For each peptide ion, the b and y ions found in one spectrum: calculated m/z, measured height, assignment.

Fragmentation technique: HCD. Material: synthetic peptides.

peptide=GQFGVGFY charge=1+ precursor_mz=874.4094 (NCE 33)
    689.329  124 y6
    546.267  175 b6
    489.246  288 b5
    485.239  144 y4
    390.177  711 b4
    386.171  227 y3
    333.156  319 b3
    329.150  453 y2
    186.087  999 b2
    182.081  360 y1

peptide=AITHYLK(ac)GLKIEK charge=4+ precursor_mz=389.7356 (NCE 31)
    1133.693  160 y9
    970.630  180 y8
    926.509  10 b8
    857.545  519 y7
    687.440  729 y6
    686.403  140 y11^2
    635.880  310 y10^2
    630.419  90 y5
    586.298  40 b5
    567.350  549 y9^2
    517.334  340 y4
    495.633  70 y12^3
    485.818  250 y8^2
    457.938  539 y11^3
    429.276  410 y7^2
    424.255  999 y10^3
    423.235  20 b4
    389.239  529 y3
    344.224  70 y6^2
    315.713  40 y5^2
    276.155  330 y2
    259.171  10 y4^2
    212.121  10 b4^2
    185.128  220 b2
    147.113  599 y1

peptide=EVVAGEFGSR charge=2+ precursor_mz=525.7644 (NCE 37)
    822.410  679 y8
    723.342  999 y7
    652.305  779 y6
    595.283  80 y5
    466.241  320 y4
    328.187  40 b3
    319.172  110 y3
    262.151  10 y2
    229.118  360 b2
    175.119  90 y1

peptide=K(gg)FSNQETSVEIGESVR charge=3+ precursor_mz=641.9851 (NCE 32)
    1264.580  50 b10
    1205.601  20 y11
    1135.538  30 b9
    1076.558  160 y10
    1036.469  100 b8
    975.511  250 y9
    949.437  50 b7
    888.479  210 y8
    848.390  130 b6
    789.410  829 y7
    719.347  170 b5
    660.367  619 y6
    632.794  20 b10^2
    591.289  80 b4
    547.283  999 y5
    518.738  20 b8^2
    490.262  120 y4
    477.246  50 b3
    475.222  40 b7^2
    424.698  70 b6^2
    390.214  90 b2
    361.219  150 y3
    360.177  40 b5^2
    330.687  10 y6^2
    274.187  40 y2
    175.119  100 y1

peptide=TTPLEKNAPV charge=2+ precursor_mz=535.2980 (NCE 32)
    867.493  230 y8
    855.457  40 b8
    770.441  70 y7
    657.357  110 y6
    528.314  30 y5
    484.774  30 y9^2
    434.250  999 y8^2
    215.139  220 y2
    203.103  120 b2
    118.086  20 y1

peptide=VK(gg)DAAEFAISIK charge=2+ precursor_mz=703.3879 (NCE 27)
    1306.700  30 y11
    1259.663  20 b11
    1146.579  40 b10
    1064.562  999 y10
    1059.547  90 b9
    949.535  260 y9
    946.463  70 b8
    878.498  200 y8
    875.426  50 b7
    807.461  140 y7
    728.357  60 b6
    678.419  110 y6
    653.854  509 y11^2
    599.315  50 b5
    573.793  20 b10^2
    531.350  70 y5
    530.277  20 b9^2
    528.278  60 b4
    473.735  50 b8^2
    460.313  60 y4
    457.241  120 b3
    438.217  20 b7^2
    347.229  230 y3
    342.214  210 b2
    260.197  50 y2
    147.113  80 y1